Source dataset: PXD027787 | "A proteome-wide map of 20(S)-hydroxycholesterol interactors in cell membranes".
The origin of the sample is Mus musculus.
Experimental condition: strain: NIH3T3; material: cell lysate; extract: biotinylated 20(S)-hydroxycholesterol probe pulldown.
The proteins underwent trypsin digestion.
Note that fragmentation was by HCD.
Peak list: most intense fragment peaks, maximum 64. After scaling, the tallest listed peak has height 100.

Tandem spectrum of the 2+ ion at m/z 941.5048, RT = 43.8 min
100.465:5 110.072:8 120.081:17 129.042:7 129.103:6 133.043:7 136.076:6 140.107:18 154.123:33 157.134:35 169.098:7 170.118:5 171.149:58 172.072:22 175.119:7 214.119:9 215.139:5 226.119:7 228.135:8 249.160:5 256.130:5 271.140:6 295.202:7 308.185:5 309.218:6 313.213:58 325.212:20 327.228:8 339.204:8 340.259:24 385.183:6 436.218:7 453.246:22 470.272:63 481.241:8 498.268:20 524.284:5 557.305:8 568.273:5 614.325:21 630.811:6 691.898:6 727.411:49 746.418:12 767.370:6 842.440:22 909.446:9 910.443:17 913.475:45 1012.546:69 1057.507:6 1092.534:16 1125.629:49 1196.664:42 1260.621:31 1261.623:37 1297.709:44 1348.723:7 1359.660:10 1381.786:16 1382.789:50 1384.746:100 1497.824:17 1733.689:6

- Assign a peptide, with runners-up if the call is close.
  1. GNVNLSTAIVADLGSPPTR, probability 99%

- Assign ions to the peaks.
  y14: 1384.746
y10: 1012.546
y4: 470.272
y11: 1125.629
y7: 727.411
y9: 913.475
y13: 1297.709
y12: 1196.664
y8: 842.440
y4-17: 453.246
b2: 172.072
y6: 614.325
b5: 498.268
y15: 1497.824
internal-NV: 214.119
internal-NL: 228.135
y5: 557.305
b5-17: 481.241
y1: 175.119
b3: 271.140
b4: 385.183
b6-17: 568.273

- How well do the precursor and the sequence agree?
  m/z (calc) = 941.5051; error = -0.3 ppm.

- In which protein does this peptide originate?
  Major facilitator superfamily domain-containing protein 10 (Mfsd10, Q9D2V8), residues 156 to 174.